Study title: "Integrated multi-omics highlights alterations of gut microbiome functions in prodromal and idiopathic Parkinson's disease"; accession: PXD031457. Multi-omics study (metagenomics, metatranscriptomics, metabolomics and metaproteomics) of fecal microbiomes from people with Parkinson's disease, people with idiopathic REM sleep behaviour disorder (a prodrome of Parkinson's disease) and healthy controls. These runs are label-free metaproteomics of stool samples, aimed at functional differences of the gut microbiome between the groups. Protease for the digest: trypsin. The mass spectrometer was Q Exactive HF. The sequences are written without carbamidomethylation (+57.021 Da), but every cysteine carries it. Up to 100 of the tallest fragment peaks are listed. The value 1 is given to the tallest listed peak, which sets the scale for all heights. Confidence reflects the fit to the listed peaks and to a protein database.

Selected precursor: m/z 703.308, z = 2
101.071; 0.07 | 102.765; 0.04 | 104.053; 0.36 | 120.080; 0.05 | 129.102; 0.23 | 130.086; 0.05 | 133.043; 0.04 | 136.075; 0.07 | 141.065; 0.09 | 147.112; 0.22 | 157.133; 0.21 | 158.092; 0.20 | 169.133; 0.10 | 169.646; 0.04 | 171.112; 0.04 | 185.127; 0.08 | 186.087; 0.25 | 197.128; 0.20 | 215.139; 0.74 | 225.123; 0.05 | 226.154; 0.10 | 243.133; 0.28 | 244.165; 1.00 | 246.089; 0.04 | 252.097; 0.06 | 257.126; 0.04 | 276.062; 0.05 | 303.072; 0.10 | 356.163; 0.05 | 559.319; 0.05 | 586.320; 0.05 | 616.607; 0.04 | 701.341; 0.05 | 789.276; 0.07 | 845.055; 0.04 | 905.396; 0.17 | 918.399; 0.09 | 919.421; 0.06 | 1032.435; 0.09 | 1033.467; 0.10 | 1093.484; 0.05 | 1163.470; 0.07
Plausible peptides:
1. ELMNGCDNLDPK, probability 99%
Modified residues: only the fixed ones | Calculated mass: 1404.6014 Da | Share of listed intensity explained: 62% | Bond coverage: 7 of 11 | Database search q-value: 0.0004 | Residues the ladder does not order: E1-L2, G5-C6, N8-D10
Assigned peaks: 104.05 -> imm M, 129.10 -> y1-H2O, 130.09 -> y1-NH3, 133.04 -> imm C(cam), 147.11 -> y1, 215.14 -> a2, 225.12 -> b2-H2O, 226.15 -> y2-H2O, 243.13 -> b2, 244.17 -> y2, 246.09 -> int. MN, 276.06 -> int. CD, 356.16 -> b3-H2O, 586.32 -> y5, 701.34 -> y6, 918.40 -> y8, 1032.44 -> y9, 1163.47 -> y10